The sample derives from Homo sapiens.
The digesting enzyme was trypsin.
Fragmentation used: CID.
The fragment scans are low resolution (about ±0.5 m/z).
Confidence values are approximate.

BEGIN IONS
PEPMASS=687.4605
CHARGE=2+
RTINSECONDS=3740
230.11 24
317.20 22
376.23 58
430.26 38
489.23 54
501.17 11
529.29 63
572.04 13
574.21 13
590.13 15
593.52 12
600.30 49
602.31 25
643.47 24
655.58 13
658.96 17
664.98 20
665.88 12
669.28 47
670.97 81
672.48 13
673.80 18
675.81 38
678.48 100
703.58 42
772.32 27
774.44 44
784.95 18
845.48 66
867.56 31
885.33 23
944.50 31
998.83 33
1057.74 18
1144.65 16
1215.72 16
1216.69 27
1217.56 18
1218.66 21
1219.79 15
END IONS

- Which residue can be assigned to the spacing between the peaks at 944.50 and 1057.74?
  For a gap of 113.24, the match is leucine or isoleucine (L/I), with residue mass 113.08.

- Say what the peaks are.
  - 376.23: y1 +K(tmt)
- 489.23: y2 +L
- 602.31: y3 +L
- 703.58: y4 +T
- 774.44: y5 +A
- 845.48: y6 +A
- 944.50: y7 +V
- 1057.74: y8 +L
- 317.20: b1 +(tmt)-S
- 430.26: b2 +L
- 529.29: b3 +V
- 600.30: b4 +A
- 772.32: b6 +AT
- 885.33: b7 +L
- 867.56: b7-H2O
- 501.17: a3
- 678.48: parent-H2O++

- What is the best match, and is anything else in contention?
  * (tmt)-SLVAATLLK(tmt), probability 0.99

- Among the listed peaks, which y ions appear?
  y1, y2, y3, y4, y5, y6, y7 and y8.

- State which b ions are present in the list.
  b1, b2, b3, b4, b6 and b7.